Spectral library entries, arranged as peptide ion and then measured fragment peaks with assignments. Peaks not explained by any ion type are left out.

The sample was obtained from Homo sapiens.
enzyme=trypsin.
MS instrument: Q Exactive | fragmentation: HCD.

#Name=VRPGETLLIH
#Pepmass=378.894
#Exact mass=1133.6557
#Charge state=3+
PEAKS
156.077   999 (y1) | 239.150   376 (b2-17) | 539.294   240 (b5) | 269.160   216 (y2) | 382.243   195 (y3) | 256.176   152 (b2) | 640.337   122 (b6) | 410.250   84 (b4)
511.296   75 (a5) | 284.123   72 (internal PGE) | 622.329   68 (b6-18) | 251.149   66 (y2-18) | 495.333   66 (y4) | 270.149   29 (b5^2) | 612.348   29 (a6)
Confidence: 0.99